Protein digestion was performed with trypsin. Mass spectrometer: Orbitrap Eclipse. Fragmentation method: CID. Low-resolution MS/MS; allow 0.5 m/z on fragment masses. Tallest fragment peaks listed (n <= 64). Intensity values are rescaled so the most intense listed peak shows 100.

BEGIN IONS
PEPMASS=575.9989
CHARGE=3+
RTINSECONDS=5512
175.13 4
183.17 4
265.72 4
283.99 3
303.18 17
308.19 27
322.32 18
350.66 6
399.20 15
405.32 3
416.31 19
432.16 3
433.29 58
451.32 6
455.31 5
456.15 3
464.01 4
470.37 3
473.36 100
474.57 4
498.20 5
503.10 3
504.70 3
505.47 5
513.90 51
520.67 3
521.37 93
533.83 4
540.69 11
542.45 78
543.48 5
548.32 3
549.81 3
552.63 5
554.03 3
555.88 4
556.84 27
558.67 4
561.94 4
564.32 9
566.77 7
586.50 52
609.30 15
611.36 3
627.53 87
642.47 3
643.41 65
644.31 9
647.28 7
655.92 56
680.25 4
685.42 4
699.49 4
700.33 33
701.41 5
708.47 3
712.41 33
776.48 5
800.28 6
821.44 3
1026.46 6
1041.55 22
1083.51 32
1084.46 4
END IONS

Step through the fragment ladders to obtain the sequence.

Converting the precursor at m/z 575.9989 (3+) to neutral mass gives 1724.975 Da.

Here is the y series, read from the C-terminus and starting from water plus a proton (19.018):
y1 175.13: +156.11 = R
y2 303.18: +128.05 = Q
y3 416.31: +113.13 = L/I
y4 473.36: +57.05 = G
y5 586.50: +113.14 = L/I
y6 685.42: +98.92 = V
y? 1083.51: +398.09 = an unassigned stretch
MH+ - last y ion: 642.47 = an unassigned stretch

We read the b series from the N-terminus, starting from a proton (1.007):
b1 433.29: +432.28 = Q with the terminal +304.21
b3 643.41: +210.12 = tentatively L/I + P, order unknown
b4 700.33: +56.92 = G
b? 1041.55: +341.22 = an unassigned stretch

Sequence with mass gaps: [TMTpro]-Q[210.12]G[341.22]VLGLQR. L = Leu or Ile.

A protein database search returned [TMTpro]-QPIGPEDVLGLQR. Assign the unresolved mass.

Gap 210.12 -> PI (210.137)
Gap 341.22 -> PED (341.122)
Its calculated mass is 1724.975 Da, and the precursor gives 1724.975.

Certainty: 0.99
Assigned peaks: 175.13 y1, 303.18 y2, 322.32 b3++, 399.20 y3-NH3, 405.32 a1, 416.31 y3, 433.29 b1, 473.36 y4, 513.90 y9++, 521.37 b7++, 542.45 y10++, 586.50 y5, 627.53 b9++, 643.41 b3, 644.31 b3 M+1, 655.92 b10++, 685.42 y6, 700.33 b4, 701.41 b4 M+1, 712.41 b11++, 776.48 b12++, 1041.55 b7, 1083.51 y10, 1084.46 y10 M+1